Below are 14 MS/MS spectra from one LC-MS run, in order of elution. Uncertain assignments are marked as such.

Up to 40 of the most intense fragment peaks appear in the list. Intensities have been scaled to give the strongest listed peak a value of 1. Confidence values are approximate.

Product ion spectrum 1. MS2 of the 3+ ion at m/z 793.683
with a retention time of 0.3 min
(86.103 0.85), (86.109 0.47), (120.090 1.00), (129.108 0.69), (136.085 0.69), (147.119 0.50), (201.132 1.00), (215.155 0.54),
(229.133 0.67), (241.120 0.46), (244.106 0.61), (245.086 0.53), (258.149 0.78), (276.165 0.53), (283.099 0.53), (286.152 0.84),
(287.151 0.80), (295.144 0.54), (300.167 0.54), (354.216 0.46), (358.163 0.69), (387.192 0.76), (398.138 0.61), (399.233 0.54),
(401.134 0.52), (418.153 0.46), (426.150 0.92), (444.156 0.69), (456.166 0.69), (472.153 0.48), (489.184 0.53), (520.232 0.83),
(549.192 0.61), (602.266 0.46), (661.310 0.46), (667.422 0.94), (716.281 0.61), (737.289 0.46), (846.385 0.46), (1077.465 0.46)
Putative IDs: no confident match
Measured neutral mass: 2378.027 Da

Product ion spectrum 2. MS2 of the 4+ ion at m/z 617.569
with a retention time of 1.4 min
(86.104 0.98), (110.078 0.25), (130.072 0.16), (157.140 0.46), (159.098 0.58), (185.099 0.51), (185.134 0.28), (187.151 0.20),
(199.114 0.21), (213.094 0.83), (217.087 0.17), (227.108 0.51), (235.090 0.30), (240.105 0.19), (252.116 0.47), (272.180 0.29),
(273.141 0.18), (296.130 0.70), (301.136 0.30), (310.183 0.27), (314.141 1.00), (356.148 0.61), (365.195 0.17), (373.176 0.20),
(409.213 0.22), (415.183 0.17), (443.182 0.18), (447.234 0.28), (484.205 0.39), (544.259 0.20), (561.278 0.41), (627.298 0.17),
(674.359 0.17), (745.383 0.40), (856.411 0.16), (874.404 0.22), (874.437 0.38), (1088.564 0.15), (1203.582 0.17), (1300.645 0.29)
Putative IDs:
#1 ELSPEAQWLLPDTIEAINHYK | about even, 40%
Measured neutral mass: 2466.247 Da
Annotated peaks:
447.23 y3
561.28 y4
674.36 y5
874.44 y7
1088.56 y9
1203.58 y10
1300.65 y11
627.30 b6
544.26 y4-NH3
409.21 b4-H2O

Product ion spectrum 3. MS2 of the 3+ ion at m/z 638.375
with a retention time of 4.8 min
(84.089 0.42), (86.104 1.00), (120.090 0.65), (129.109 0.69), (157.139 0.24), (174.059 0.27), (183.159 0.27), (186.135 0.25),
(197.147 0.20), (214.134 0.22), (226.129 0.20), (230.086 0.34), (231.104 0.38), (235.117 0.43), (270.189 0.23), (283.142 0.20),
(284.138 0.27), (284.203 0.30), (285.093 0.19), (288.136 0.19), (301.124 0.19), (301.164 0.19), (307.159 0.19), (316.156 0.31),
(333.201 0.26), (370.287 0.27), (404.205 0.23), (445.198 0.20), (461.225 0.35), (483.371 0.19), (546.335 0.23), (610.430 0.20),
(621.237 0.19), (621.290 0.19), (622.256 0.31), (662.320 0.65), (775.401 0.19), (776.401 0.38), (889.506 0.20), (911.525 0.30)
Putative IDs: none found
Measured neutral mass: 1912.103 Da

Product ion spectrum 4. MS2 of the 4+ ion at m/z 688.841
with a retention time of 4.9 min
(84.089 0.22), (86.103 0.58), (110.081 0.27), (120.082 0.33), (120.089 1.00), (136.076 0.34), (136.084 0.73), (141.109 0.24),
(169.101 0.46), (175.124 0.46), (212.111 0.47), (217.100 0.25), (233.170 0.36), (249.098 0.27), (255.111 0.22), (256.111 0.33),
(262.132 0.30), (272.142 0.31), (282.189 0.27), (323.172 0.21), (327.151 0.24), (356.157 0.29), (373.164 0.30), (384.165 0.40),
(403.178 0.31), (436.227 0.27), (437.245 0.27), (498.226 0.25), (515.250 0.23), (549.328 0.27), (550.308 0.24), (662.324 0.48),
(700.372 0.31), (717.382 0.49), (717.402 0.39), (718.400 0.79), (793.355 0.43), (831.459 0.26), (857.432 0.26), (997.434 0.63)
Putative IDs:
#1 KGSQNFMFGYGAGTDVLFNPAIFNR picked at isotope +1 | more likely than not, 80%
#2 KGSQNFMFGYGAGTDVLFN[Deamidated]PAIFNR | less likely, 10%
The extra dalton could be deamidation or an isotope peak.
Source protein: Outer membrane protein HorB putative signal peptide (NCTC13338_01377, A0A377ISC8) | Protein's organism: Helicobacter pylori | Measured neutral mass: 2751.335 Da (M+1 peak)
Annotated peaks under the best match:
436.23 y3
717.40 y6
831.46 y7
515.25 b5
662.32 b6
793.36 b7
997.43 b9
700.37 y6-NH3
498.23 b5-NH3
120.08 F immonium
136.08 Y immonium
718.40 y6 isotope

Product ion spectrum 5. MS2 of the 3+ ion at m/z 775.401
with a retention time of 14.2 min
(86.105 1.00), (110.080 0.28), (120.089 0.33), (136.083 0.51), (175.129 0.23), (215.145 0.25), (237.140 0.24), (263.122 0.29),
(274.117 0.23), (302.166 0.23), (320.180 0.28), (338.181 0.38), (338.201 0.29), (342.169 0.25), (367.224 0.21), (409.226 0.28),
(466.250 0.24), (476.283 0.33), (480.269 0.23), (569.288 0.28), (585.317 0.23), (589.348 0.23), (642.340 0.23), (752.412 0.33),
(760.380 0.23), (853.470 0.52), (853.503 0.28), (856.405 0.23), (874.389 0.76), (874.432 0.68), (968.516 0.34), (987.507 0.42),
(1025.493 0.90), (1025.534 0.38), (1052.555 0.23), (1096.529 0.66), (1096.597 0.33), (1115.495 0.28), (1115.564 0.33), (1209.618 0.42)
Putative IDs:
#1 SLHAGFFGGIQLAGDTYISTLR | more likely than not, 75%
Measured neutral mass: 2323.181 Da
Annotated peaks:
476.28 y4
853.47 y7
968.52 y8
1025.53 y9
338.18 b3
409.23 b4
466.25 b5
760.38 b7
874.43 b9
987.51 b10
1115.56 b11
856.41 b9-H2O

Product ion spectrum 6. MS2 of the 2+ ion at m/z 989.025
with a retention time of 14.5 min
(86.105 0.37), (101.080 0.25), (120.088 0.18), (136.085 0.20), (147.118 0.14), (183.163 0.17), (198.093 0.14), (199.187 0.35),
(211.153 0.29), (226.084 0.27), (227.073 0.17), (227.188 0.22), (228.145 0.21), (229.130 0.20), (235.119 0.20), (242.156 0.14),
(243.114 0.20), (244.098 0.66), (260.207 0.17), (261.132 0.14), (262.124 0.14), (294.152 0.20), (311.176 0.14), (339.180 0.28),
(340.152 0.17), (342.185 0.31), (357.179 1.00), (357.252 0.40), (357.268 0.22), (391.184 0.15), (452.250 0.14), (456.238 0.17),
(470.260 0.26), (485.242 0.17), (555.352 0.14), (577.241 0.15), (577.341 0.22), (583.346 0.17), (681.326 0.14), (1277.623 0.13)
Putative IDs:
#1 IIQDLVQNIFTN[Deamidated]GYPLK | about even, 40%
#2 IIQDLVQN[Deamidated]IFTNGYPLK | less likely, 5%
The fragments leave the site open.
Measured neutral mass: 1976.035 Da
Annotated peaks under the best match:
357.25 y3
577.34 y5
470.26 b4
583.35 b5
452.25 b4-H2O
555.35 a5

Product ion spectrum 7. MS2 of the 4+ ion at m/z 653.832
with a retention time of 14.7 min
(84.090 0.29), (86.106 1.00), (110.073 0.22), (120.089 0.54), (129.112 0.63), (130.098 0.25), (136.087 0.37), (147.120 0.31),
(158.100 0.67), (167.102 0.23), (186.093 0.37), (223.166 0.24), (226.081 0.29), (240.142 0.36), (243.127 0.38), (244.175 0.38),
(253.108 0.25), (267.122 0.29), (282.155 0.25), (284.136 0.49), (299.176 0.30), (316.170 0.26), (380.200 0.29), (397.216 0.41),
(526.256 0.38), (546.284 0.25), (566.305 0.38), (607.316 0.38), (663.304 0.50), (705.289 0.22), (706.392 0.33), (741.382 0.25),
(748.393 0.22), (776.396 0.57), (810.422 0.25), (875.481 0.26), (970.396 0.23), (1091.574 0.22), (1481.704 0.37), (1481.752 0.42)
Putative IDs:
#1 NALSDGANM[Oxidation]LKPGELEHLVTDMLK | about even, 40%
Measured neutral mass: 2611.299 Da
Annotated peaks:
607.32 y5
706.39 y6
1481.75 y13
741.38 y13 2+
299.18 b3
110.07 H immonium

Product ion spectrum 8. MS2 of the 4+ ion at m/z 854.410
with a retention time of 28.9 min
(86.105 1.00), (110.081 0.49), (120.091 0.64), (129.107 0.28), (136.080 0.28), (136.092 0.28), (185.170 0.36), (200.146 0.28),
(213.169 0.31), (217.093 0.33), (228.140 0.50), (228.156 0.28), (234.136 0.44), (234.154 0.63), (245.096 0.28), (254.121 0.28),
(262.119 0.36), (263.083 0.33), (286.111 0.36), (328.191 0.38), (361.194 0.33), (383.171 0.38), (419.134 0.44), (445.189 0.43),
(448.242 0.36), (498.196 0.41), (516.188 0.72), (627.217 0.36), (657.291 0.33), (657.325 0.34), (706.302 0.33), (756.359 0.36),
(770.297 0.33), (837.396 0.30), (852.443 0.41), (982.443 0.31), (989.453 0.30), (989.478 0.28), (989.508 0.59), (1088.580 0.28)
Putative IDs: unassigned
Measured neutral mass: 3413.611 Da

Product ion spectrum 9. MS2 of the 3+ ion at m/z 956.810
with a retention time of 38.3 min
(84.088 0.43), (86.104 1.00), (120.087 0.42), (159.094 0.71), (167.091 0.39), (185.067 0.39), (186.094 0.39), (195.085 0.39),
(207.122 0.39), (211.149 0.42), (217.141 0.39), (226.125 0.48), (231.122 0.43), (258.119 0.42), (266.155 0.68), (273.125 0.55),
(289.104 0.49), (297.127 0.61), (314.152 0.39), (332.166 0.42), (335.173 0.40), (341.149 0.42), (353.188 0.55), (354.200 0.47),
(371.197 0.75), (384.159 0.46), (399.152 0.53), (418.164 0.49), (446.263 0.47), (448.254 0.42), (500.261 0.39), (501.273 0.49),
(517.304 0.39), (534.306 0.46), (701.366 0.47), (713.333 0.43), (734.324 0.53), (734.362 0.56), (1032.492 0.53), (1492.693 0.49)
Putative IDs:
#1 LPSVSFSVISMDLPFSQ[Deamidated]GQIC[Carbamidomethyl]GAEGIK | less likely, 20%
#2 LPSVSFSVISMDLPFSQGQ[Deamidated]IC[Carbamidomethyl]GAEGIK | less likely, 15%
#3 LPSVSFSVISMDLPFSQGQIC[Carbamidomethyl]GAEGIK picked at isotope +1 | less likely, 10%
Measured neutral mass: 2867.408 Da
Annotated peaks under the best match:
446.26 y4
517.30 y5
734.36 y7
1492.69 y14

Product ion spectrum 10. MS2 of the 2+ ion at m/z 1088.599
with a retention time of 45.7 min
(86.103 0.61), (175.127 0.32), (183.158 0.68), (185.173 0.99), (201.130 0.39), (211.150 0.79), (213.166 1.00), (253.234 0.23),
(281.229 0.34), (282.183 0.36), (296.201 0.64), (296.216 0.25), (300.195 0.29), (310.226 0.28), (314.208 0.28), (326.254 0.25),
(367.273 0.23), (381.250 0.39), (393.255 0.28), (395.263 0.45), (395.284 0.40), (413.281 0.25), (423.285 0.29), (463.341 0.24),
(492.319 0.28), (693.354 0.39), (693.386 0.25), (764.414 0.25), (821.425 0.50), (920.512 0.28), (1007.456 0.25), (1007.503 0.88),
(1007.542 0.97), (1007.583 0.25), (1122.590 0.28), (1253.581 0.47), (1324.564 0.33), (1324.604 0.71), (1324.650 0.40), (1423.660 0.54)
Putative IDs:
#1 LVLSLPLVAM[Oxidation]DSVGAGAGSFVR picked at isotope +1 | about even, 55%
Measured neutral mass: 2175.183 Da (M+1 peak)
Annotated peaks:
693.39 y7
764.41 y8
821.43 y9
920.51 y10
1007.54 y11
1122.59 y12
213.17 b2
413.28 b4
395.26 b4-H2O

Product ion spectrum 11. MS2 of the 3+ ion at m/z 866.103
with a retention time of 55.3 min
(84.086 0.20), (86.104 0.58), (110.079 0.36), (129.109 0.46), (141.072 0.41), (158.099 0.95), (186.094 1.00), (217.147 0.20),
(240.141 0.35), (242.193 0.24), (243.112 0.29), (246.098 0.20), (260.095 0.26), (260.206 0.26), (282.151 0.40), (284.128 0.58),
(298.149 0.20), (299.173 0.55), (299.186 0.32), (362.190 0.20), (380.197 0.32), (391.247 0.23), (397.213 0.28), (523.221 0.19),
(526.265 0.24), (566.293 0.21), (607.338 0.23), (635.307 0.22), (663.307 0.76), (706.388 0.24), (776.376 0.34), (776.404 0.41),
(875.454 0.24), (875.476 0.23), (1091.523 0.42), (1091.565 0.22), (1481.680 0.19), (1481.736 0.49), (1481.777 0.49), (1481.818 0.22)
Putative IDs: no confident match
Measured neutral mass: 2595.287 Da

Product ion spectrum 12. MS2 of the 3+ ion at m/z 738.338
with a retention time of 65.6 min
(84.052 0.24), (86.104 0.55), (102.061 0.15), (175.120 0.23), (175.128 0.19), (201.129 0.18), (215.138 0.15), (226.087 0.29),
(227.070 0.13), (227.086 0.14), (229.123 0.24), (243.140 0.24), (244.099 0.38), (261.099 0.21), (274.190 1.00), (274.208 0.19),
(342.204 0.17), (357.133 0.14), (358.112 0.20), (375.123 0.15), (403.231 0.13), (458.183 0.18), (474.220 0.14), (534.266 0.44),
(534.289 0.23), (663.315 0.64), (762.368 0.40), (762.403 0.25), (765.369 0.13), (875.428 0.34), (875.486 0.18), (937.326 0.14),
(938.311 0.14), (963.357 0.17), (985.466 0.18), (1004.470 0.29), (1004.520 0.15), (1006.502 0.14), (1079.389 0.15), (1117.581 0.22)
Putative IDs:
#1 QDMVDDQELLELVEMEVR, carrying a sodium ion in place of a proton (+21.982 Da) at an undetermined site | highly likely, 90%
Source protein: Elongation factor Tu (tuf, P56003) | Protein's organism: Helicobacter pylori | Measured neutral mass: 2211.992 Da
Annotated peaks:
175.12 y1
274.19 y2
403.23 y3
534.27 y4
663.32 y5
762.37 y6
1004.52 y8
1117.58 y9
985.47 y16 2+
227.07 b2-NH3
358.11 b3-NH3
1079.39 b9-NH3
342.20 internal ELV

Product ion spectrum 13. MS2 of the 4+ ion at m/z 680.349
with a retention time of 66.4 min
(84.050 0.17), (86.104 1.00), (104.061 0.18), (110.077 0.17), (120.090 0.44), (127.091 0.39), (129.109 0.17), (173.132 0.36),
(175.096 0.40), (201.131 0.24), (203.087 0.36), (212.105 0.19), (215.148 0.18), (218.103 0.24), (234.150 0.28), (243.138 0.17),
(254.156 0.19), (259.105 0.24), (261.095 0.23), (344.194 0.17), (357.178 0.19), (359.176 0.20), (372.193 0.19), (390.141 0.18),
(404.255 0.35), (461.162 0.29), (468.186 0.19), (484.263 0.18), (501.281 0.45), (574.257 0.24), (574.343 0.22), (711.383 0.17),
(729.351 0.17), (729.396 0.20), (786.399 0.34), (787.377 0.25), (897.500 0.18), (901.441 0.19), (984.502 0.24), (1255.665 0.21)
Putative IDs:
#1 AMEEIFQAAINLEGTLSGEHGIGLSK picked at isotope +3 | about even, 50%
#2 AMEEIFQAAIN[Deamidated]LEGTLSGEHGIGLSK picked at isotope +2 | less likely, 5%
The extra dalton could be deamidation or an isotope peak.
Measured neutral mass: 2717.367 Da (M+3 peak)
Annotated peaks under the best match:
404.26 y4
984.50 y10
1255.67 y13
203.09 b2
461.16 b4
574.26 b5

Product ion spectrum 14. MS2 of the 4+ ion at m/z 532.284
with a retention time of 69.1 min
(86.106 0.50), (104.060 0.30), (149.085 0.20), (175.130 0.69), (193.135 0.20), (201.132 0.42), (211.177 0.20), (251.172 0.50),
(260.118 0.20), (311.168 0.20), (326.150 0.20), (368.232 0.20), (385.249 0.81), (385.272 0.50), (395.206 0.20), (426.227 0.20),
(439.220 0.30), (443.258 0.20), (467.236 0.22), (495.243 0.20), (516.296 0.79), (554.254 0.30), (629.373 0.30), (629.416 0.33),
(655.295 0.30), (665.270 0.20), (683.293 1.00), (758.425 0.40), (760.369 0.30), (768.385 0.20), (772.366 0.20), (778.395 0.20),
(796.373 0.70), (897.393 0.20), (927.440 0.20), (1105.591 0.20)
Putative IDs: no confident match
Measured neutral mass: 2125.107 Da

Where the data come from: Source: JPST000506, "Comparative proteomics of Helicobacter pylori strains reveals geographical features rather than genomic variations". Sample conditions: organism: Helicobacter pylori. The protein sample was treated with trypsin for digestion.